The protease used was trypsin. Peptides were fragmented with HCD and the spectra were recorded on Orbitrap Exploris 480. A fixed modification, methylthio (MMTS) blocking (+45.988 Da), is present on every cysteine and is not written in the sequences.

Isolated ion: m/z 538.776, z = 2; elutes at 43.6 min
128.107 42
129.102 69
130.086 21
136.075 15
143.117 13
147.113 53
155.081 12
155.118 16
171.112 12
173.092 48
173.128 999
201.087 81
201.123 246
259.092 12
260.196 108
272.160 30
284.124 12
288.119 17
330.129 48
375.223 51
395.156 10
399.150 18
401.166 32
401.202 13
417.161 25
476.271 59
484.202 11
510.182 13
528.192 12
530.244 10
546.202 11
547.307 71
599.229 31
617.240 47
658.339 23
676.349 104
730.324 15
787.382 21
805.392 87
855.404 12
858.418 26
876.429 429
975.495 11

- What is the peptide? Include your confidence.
  TVAEEATDLK - secure, 99%

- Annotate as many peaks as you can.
  173.128 a2, 876.429 y8, 201.123 b2, 260.196 y2, 676.349 y6, 805.392 y7, 201.087 AE internal, 547.307 y5, 129.102 y1-H2O, 476.271 y4, 147.113 y1, 375.223 y3, 330.129 AEE internal, 173.092 AT internal, 401.166 AEEA internal, 272.160 b3, 858.418 y8-H2O, 417.161 EATD internal, 658.339 y6-H2O, 787.382 y7-H2O, 130.086 y1-NH3, 288.119 ATD internal, 401.202 b4, 143.117 VA-CO internal, 171.112 VA internal, 155.081 AT-H2O internal, 259.092 EE internal, 975.495 y9, 530.244 b5

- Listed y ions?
  y1, y2, y3, y4, y5, y6, y7, y8 and y9.

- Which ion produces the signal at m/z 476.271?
  m/z 476.271 is identified as y4, representing the last 4 residues (TDLK), charge 1+.